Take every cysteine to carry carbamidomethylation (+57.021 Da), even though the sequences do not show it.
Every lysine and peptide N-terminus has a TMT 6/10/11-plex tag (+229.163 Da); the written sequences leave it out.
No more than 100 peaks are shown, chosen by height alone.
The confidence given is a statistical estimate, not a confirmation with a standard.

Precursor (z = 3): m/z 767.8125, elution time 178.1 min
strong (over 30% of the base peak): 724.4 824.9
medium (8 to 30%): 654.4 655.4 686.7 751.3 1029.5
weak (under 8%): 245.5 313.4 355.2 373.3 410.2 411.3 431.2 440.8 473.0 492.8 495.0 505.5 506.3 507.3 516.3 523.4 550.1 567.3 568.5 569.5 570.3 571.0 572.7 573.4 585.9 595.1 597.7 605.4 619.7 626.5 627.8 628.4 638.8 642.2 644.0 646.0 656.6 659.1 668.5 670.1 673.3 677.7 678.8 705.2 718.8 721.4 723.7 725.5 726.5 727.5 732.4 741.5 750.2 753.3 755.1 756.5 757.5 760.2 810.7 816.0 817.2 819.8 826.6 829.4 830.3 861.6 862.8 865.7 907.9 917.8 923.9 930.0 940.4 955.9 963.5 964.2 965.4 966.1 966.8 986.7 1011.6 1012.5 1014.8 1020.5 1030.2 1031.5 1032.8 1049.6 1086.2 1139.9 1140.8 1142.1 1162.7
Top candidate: LYLLETSLQKPLAQLL [almost certain]
PTMs: only the fixed ones; Chemical formula: C103[13C]8H187N21[15N]2O28; Calculated mass: 2300.4125 Da; Mass error: +1.4 ppm; Backbone bonds with an ion: 6 of 15; Protein match: Pollen coat oleosin-glycine rich protein (PAPYR_2885, A0ABQ8USG3); Location: 394-409; Protein's organism: Paratrimastix pyriformis; Measured neutral mass: 2300.416 Da; Stretches of unproven order: L1-L8, Q9-K10, P11-L12
Annotated peaks: 824.9 -> b(10)++, 724.4 -> b(15)+++, 654.4 -> y(6), 655.4 -> y(6) isotope, 1029.5 -> b(14)++, 965.4 -> b(13)++, 930.0 -> b(12)++, 570.3 -> y(8)++

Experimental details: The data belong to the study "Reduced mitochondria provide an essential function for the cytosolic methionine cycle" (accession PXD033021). The material is from Paratrimastix pyriformis. Sample details: material: cells; tmt channels: differential centrifugation subcellular fractions (LOPIT). Protein digestion was performed with trypsin. Recorded with CID fragmentation (instrument: Orbitrap Fusion). MS2 resolution: low (0.5 m/z tolerance).